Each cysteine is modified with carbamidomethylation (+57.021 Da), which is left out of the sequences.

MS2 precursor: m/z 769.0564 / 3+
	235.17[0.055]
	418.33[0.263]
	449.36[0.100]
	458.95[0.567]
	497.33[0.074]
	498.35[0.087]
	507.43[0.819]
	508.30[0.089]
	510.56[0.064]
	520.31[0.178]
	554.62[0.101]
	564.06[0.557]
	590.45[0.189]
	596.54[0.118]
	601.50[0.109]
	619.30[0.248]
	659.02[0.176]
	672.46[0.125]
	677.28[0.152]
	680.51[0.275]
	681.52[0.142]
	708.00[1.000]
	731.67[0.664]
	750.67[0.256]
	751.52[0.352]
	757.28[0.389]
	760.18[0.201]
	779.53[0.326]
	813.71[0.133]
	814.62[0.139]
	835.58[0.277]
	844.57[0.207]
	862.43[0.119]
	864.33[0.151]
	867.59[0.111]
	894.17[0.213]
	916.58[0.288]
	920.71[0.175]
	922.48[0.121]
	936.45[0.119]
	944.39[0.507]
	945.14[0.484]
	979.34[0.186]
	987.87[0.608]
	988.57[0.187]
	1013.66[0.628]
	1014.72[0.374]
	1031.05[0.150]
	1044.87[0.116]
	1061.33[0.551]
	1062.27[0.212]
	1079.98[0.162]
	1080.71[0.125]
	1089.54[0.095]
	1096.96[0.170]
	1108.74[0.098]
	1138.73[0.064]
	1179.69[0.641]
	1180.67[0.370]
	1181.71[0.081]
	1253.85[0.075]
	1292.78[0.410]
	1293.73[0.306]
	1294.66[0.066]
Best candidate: IAFSCVEKEDIPHVFDSIAK (prob. 0.99)
PTMs: only the fixed ones | Monoisotopic mass: 2304.1460 Da | Mass error: +0.6 ppm | Intensity explained: 65% | Backbone bonds with an ion: 13 of 19 | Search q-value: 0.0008 | Organism: Staphylococcus aureus | Precursor neutral mass: 2304.147 Da
Fragment assignments: 418.33 y4 | 680.51 y6 | 779.53 y7 | 916.58 y8 | 458.95 y8²⁺ | 1013.66 y9 | 507.43 y9²⁺ | 564.06 y10²⁺ | 814.62 y14²⁺ | 864.33 y15²⁺ | 987.87 y17²⁺ | 1061.33 y18²⁺ | 708.00 y18³⁺ | 1096.96 y19²⁺ | 731.67 y19³⁺ | 1179.69 b10 | 590.45 b10²⁺ | 1292.78 b11 | 813.71 b14²⁺ | 1044.87 b18²⁺ | 1079.98 b19²⁺ | 1108.74 y10-H2O | 659.02 y17³⁺ or b17³⁺ | 944.39 y16²⁺ or b16²⁺ | 681.52 y6+i | 1014.72 y9+i | 1180.67 b10+i | 1293.73 b11+i

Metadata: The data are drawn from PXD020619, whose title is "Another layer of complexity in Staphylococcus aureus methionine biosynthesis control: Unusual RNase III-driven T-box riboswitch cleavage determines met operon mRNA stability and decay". The sample material stems from Staphylococcus aureus subsp. aureus str. Newman. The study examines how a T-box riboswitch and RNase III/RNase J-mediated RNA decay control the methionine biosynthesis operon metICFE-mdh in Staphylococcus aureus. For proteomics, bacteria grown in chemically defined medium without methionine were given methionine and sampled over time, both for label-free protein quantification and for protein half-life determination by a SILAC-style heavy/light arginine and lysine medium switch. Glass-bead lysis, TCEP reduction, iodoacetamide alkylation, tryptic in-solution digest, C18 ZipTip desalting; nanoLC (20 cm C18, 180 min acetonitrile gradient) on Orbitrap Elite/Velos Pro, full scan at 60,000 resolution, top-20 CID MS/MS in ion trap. The sample: strain: Newman; material: cells; medium: chemically defined medium without methionine; treatment: methionine addition after methionine deprivation; dose: 10 mM methionine. The enzyme used for digestion was trypsin. Expect fragment mass errors of up to 0.5 m/z.